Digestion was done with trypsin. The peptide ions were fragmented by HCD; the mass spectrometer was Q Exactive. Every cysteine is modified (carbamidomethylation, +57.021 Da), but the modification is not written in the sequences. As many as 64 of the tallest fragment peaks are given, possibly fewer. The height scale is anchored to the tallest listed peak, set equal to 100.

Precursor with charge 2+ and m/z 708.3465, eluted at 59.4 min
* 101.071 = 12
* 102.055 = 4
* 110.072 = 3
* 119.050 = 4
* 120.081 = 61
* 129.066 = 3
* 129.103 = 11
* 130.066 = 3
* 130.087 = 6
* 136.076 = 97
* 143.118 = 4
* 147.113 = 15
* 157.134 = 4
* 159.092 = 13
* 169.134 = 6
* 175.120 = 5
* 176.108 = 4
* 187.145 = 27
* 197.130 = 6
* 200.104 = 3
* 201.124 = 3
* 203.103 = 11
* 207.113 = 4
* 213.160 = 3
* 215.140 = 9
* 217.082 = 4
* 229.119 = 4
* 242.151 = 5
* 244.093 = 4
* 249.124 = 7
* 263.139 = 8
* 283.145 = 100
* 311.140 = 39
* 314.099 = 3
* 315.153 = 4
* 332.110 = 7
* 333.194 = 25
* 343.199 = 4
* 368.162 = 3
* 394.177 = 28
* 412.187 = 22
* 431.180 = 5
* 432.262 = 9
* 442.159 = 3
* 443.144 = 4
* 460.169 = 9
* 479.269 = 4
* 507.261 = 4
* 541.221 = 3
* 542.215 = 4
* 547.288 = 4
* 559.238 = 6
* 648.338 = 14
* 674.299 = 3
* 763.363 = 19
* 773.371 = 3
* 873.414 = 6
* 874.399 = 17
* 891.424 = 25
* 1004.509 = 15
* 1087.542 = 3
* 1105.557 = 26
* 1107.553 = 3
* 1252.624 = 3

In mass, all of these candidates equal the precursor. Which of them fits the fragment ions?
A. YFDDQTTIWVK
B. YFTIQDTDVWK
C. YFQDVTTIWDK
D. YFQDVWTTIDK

Candidate B. b and y ions that find a matching peak: 5 for A, 12 for B, 4 for C and 4 for D.

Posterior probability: 0.99
What each peak is: imm(Q) at 101.07 | imm(F) at 120.08 | y(1)-H2O at 129.10 | y(1)-NH3 at 130.09 | imm(Y) at 136.08 | y(1) at 147.11 | imm(W) at 159.09 | internal TI-CO at 187.15 | internal TI-H2O at 197.13 | internal TI at 215.14 | internal DT at 217.08 | internal IQ at 242.15 | internal QD at 244.09 | internal FT at 249.12 | a(2) at 283.15 | b(2) at 311.14 | internal DTD-H2O at 314.10 | internal DTD at 332.11 | y(2) at 333.19 | internal TIQ at 343.20 | b(3)-H2O at 394.18 | b(3) at 412.19 | internal DTDV at 431.18 | y(3) at 432.26 | internal QDTD at 460.17 | b(4)-H2O at 507.26 | y(4) at 547.29 | y(5) at 648.34 | y(6) at 763.36 | y(7)-H2O at 873.41 | y(7)-NH3 at 874.40 | y(7) at 891.42 | y(8) at 1004.51 | y(9)-H2O at 1087.54 | y(9) at 1105.56 | y(10) at 1252.62